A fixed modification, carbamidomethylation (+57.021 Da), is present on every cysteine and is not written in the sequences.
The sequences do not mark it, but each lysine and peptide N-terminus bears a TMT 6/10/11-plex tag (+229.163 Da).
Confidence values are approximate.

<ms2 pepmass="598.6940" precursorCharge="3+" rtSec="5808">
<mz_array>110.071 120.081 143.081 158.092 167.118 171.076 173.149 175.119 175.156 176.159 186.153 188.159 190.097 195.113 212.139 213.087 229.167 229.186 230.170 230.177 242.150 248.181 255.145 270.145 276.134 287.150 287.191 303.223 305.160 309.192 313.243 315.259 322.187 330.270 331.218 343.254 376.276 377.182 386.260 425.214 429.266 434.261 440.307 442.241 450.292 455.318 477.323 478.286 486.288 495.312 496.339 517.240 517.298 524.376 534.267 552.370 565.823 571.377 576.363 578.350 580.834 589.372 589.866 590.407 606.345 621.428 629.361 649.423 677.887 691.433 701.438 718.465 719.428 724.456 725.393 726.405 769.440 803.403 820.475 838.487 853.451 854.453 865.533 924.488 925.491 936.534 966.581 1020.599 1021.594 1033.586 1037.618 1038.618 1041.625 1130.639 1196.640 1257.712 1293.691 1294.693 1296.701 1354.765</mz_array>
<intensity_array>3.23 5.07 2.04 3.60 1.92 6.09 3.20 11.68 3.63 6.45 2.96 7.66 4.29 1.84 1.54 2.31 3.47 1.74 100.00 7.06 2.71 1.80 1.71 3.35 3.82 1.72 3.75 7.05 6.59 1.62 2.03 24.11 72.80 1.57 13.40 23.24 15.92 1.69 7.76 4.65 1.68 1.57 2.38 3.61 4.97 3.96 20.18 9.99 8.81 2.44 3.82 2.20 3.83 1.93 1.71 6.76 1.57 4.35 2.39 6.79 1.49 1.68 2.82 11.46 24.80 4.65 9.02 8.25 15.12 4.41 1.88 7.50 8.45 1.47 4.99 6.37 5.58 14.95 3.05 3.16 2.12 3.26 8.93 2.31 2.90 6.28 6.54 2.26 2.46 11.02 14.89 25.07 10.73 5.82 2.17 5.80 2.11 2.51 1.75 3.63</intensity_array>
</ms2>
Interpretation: LPPPKPATPDFR (prob. 99%)
Modified residues: only the fixed ones
Elemental formula: C79[13C]8H138N18[15N]2O20
Theoretical neutral mass: 1793.0605 Da
Mass error: -0.2 ppm
Stretches of unproven order: P6-T8, P9-D10
Ion assignments:
y1	175.12
y2	322.19
y4	534.27
y7	803.40
y8++	580.83
y9	1257.71
y9++	629.36
y10	1354.77
y10++	677.89
b1	343.25
b2	440.31
b5++	496.34
y1-NH3	158.09
y2-NH3	305.16
y4-NH3	517.24
b7-H2O++	571.38
a1	315.26
int. PAT	270.15
int. PPK	552.37
int. PPPK	649.42
int. PKPAT	724.46
imm. F	120.08
cleaved tag	230.17

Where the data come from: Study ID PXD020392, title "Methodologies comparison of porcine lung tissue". Sample source (organism): Sus scrofa domesticus. Recorded for this sample: material: lung tissue; tmt mix: control and hydrogen sulfide inhalation lung samples; fraction: fraction 4. Protein digestion was performed with trypsin. The peptide ions were fragmented by HCD; the mass spectrometer was Orbitrap Fusion Lumos.